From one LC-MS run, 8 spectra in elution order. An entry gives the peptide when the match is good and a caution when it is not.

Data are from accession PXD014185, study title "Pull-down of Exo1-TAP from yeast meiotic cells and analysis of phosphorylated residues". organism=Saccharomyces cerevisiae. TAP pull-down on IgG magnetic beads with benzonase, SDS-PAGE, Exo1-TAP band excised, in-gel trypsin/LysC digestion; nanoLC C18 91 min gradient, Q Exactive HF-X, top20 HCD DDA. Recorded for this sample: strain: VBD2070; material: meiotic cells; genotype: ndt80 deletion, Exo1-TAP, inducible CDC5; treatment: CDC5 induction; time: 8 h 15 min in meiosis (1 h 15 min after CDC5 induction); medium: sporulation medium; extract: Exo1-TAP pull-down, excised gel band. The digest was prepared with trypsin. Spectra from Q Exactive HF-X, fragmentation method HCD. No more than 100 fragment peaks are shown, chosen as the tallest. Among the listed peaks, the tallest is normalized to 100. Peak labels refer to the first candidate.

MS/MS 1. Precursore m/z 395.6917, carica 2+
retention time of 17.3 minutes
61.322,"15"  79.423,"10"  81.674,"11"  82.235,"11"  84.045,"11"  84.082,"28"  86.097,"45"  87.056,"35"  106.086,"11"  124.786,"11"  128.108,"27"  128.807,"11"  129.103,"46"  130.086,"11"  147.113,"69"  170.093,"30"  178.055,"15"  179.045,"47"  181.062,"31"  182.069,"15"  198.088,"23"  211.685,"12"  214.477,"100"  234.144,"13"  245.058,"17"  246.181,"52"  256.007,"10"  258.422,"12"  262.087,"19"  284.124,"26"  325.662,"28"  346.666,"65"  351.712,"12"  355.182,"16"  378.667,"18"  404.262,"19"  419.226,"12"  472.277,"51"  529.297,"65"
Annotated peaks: 147.11 y1 +K, 246.18 y2 +V, 472.28 y4 +PE, 529.30 y5 +G, 262.09 b2 +NM(+15.99), 129.10 y1-H2O, 130.09 y1-NH3, 198.09 b2-CH4SO, 245.06 b2-NH3, 87.06 a1, 284.12 internal GPE, 84.05 immonium E-H2O, 84.08 immonium K-NH3
Rank 1: NM(+15.99)GPEVK [near certain, 98%]
PTMs: oxidation on M2; Calculated mass: 789.3691 Da; Backbone bonds with an ion: 4 of 6; Protein: Sporulation-specific protein 22 (SPO22, P40511); Protein positions: 852-858; Organism: Saccharomyces cerevisiae; Measured neutral mass: 789.369 Da; Order not shown by the fragments: N1-M2, P4-E5

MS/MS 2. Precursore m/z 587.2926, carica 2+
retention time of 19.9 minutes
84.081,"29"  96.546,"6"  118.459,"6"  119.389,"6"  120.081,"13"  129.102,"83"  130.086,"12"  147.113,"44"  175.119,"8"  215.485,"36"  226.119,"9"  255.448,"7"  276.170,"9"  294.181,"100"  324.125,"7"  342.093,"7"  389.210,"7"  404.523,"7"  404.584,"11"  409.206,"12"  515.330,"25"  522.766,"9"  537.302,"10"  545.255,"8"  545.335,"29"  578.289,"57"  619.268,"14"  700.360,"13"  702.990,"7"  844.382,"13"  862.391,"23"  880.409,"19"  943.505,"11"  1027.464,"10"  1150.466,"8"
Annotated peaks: 147.11 y1 +K, 294.18 y2 +F, 409.21 y3 +D, 537.30 y4 +K, 700.36 y5 +Y, 943.51 y7 +DK, 522.77 y8++ +T, 880.41 b7, 1027.46 b8 +F, 129.10 y1-H2O, 130.09 y1-NH3, 276.17 y2-H2O, 619.27 b5-H2O, 862.39 b7-H2O, 578.29 prec-H2O++, 84.08 immonium K-NH3, 120.08 immonium F
Rank 1: ETDKYKDFK [near certain, 99%]
PTMs: none; Calculated mass: 1172.5714 Da; Backbone bonds with an ion: 7 of 8; Protein: 2-oxoglutarate dehydrogenase, mitochondrial (KGD1, P20967); Protein positions: 971-979; Organism: Saccharomyces cerevisiae; Measured neutral mass: 1172.571 Da; Order not shown by the fragments: D3-K4

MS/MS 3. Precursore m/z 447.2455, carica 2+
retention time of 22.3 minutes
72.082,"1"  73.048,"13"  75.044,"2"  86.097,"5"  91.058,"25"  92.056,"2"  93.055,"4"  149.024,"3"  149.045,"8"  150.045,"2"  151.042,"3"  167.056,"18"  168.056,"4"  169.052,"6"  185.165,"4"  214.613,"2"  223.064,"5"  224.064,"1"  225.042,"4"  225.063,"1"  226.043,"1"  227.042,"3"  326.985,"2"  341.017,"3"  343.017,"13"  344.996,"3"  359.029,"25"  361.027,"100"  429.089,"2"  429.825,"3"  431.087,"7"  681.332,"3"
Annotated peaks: 681.33 y5, 185.17 a2, 72.08 immonium V, 86.10 immonium L/I
Rank 1: IVSQYQR [toss-up, 60%]
Measured neutral mass: 892.476 Da

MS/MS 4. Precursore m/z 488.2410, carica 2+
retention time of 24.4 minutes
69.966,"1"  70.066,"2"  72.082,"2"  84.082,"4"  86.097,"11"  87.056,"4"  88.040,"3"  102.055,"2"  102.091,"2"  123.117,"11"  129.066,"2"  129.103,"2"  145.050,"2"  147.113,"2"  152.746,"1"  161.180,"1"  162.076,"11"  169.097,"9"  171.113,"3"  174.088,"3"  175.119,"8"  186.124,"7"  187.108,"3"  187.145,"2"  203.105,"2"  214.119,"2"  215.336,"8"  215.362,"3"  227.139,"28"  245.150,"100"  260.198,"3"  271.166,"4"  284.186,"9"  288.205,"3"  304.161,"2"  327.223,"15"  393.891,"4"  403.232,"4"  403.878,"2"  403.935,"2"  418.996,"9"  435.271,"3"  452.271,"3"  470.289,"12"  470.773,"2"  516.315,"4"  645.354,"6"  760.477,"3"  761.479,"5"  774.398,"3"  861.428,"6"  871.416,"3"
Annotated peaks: 175.12 y1 +R, 304.16 y2 +E, 403.23 y3 +V, 516.32 y4 +I, 645.35 y5 +E, 774.40 y6 +E, 861.43 y7 +S, 87.06 a1, 174.09 a2, 72.08 immonium V, 86.10 immonium L/I, 102.06 immonium E
Rank 1: NSEEIVER [very likely, 90%]
PTMs: none; Calculated mass: 974.4669 Da; Backbone bonds with an ion: 7 of 7; Protein: Protein SQS1 (SQS1, P53866); Protein positions: 148-155; Organism: Saccharomyces cerevisiae; Measured neutral mass: 974.467 Da; Order not shown by the fragments: none

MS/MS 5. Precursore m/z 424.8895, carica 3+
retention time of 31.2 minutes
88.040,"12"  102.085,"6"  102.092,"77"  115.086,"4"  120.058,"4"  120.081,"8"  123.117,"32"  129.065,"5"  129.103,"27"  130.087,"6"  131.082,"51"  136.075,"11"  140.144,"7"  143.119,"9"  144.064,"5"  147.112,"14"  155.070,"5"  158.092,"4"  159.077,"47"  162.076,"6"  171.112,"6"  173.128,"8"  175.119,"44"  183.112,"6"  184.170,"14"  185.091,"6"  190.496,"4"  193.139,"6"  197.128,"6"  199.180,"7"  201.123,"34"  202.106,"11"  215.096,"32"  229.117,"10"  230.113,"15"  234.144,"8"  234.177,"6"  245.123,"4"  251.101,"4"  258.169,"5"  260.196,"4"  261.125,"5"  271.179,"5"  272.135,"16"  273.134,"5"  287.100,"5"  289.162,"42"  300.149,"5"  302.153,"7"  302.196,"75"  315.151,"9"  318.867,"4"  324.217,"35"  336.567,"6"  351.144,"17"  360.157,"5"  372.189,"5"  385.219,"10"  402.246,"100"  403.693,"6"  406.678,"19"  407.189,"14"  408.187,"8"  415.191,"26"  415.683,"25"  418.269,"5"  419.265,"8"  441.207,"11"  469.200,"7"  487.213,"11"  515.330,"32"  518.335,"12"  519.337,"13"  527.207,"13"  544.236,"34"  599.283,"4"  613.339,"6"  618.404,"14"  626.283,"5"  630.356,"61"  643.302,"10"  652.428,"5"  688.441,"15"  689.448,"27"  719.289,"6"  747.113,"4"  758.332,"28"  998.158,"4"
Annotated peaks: 175.12 y1 +R, 289.16 y2 +N, 402.25 y3 +I, 515.33 y4 +I, 258.17 y4++, 630.36 y5 +D, 372.19 b3 +KEN, 487.21 b4 +D, 544.24 b5 +G, 643.30 b6 +V, 758.33 b7 +D, 158.09 y1-NH3, 272.14 y2-NH3, 385.22 y3-NH3, 469.20 b4-H2O, 527.21 b5-NH3, 626.28 b6-NH3, 287.10 internal NDG, 88.04 immonium D
Rank 1: KENDGVDIINR [near certain, 99%]
PTMs: none; Calculated mass: 1271.6470 Da; Backbone bonds with an ion: 8 of 10; Protein: Glycogen phosphorylase (GPH1, P06738); Protein positions: 607-617; Organism: Saccharomyces cerevisiae; Measured neutral mass: 1271.647 Da; Order not shown by the fragments: K1-N3

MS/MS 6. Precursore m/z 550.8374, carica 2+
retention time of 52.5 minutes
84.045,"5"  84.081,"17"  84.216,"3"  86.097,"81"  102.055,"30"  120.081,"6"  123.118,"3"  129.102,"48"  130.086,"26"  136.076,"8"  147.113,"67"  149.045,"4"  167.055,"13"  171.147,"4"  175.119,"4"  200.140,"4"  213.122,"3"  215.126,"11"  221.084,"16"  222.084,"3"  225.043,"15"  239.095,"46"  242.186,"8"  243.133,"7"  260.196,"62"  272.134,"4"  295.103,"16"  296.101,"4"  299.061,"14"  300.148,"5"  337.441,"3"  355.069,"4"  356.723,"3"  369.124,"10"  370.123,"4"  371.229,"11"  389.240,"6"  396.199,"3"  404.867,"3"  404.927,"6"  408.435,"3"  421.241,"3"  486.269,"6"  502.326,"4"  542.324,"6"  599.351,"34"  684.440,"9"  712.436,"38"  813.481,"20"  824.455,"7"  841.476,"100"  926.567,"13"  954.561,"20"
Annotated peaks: 147.11 y1 +K, 260.20 y2 +L, 243.13 b2 +EI, 371.23 b3 +K, 841.48 b7, 421.24 b7++, 954.56 b8 +L, 129.10 y1-H2O, 130.09 y1-NH3, 242.19 y2-H2O, 712.44 y6-H2O, 356.72 y6-H2O++, 824.46 b7-NH3, 102.06 a1, 813.48 a7, 926.57 a8, 542.32 prec-NH3++, 84.05 immonium E-H2O, 84.08 immonium K-NH3, 86.10 immonium L/I
Rank 1: EIKIDNKLK [very likely, 90%]
PTMs: none; Calculated mass: 1099.6601 Da; Backbone bonds with an ion: 4 of 8; Protein: Nuclear GTP-binding protein NUG1 (NUG1, P40010); Protein positions: 325-333; Organism: Saccharomyces cerevisiae; Measured neutral mass: 1099.660 Da; Order not shown by the fragments: E1-I2, I4-K7

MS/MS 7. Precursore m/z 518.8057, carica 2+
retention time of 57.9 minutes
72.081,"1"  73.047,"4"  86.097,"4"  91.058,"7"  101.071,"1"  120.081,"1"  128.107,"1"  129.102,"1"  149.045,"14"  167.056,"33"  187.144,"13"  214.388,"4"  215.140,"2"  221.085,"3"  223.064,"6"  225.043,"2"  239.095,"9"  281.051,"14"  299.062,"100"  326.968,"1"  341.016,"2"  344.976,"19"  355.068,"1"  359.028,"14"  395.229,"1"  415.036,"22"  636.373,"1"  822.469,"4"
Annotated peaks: 395.23 y3 +FTK, 636.37 y5 +IQ, 822.47 y7 +SV, 215.14 b2 +TL, 129.10 y1-H2O, 187.14 a2, 72.08 immonium V, 86.10 immonium L/I, 101.07 immonium Q, 120.08 immonium F
Rank 1: TLSVIQFTK [very likely, 90%]
PTMs: none; Calculated mass: 1035.5964 Da; Backbone bonds with an ion: 3 of 8; Protein: DNA repair/transcription protein MET18/MMS19 (MET18, P40469); Protein positions: 485-493; Organism: Saccharomyces cerevisiae; Measured neutral mass: 1035.597 Da; Order not shown by the fragments: T1-L2, S3-V4, I5-Q6, F7-K9

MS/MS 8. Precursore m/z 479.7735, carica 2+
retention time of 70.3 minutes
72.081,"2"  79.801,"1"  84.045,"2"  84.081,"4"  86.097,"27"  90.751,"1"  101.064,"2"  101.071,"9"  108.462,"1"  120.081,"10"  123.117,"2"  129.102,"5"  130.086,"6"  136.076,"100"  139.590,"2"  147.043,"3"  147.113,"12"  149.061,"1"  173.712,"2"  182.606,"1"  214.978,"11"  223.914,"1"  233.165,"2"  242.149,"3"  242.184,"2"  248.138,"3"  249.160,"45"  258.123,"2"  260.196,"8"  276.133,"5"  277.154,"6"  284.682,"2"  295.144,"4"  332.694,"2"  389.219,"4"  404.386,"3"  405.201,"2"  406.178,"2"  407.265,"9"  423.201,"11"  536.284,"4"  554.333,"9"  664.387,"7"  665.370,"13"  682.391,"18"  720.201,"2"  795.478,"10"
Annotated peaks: 147.11 y1 +K, 260.20 y2 +I, 407.27 y3 +F, 554.33 y4 +F, 682.39 y5 +Q, 795.48 y6 +L, 277.15 b2 +YL, 129.10 y1-H2O, 130.09 y1-NH3, 242.18 y2-H2O, 665.37 y5-NH3, 249.16 a2, 242.15 internal LQ, 248.14 internal QF-CO, 276.13 internal QF, 295.14 internal FF, 389.22 internal LQF, 423.20 internal QFF, 536.28 internal LQFF, 84.05 immonium Q-NH3, 84.08 immonium K-NH3, 86.10 immonium L/I, 101.07 immonium Q, 120.08 immonium F, 136.08 immonium Y
Rank 1: YLQFFIK [near certain, 99%]
PTMs: none; Calculated mass: 957.5324 Da; Backbone bonds with an ion: 6 of 6; Measured neutral mass: 957.532 Da; Order not shown by the fragments: none